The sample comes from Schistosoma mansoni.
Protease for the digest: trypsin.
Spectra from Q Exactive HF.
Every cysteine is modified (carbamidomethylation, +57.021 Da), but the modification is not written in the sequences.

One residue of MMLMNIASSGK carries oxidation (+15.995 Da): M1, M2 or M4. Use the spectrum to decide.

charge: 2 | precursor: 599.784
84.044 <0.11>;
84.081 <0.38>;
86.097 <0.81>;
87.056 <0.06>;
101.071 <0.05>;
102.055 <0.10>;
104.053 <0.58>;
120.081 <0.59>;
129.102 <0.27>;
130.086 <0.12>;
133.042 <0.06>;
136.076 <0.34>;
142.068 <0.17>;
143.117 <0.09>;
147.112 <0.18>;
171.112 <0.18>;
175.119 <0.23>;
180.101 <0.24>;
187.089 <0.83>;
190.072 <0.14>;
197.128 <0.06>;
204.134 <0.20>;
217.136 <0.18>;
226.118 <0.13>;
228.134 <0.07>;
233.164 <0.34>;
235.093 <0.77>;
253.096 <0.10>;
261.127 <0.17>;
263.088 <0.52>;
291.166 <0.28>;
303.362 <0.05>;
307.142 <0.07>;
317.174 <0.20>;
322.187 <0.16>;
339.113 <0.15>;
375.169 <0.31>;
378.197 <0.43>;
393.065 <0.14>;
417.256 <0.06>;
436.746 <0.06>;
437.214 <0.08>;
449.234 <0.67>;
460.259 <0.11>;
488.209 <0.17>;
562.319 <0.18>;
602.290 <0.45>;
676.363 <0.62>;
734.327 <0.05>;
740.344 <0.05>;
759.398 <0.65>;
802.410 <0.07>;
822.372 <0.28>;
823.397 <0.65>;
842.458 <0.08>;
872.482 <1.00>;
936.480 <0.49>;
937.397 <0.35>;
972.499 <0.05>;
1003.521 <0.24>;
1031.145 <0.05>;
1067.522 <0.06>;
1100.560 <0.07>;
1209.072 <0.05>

M4 is the modified position, so the peptide reads MMLM(+15.99)NIASSGK. The evidence from b2 at 263.088, y8 at 823.397 and y9 at 936.480 fits M4 and not M2. Judged by b2 at 263.088, y8 at 823.397 and y9 at 936.480, the fit is to M4 and not to M1.

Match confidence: secure
Labelled peaks: y1 (147.11); y2 (204.13); y3 (291.17); y4 (378.20); y5 (449.23); y6 (562.32); y7 (676.36); y8 (823.40); y9 (936.48); y10 (1067.52); b2 (263.09); y1-H2O (129.10); y1-NH3 (130.09); y8-CH4SO (759.40); y9-CH4SO (872.48); y10-CH4SO (1003.52); a2 (235.09); internal LM(+15.99)N (375.17); imm(K-NH3) (84.08); imm(L/I) (86.10); imm(N) (87.06); imm(M) (104.05)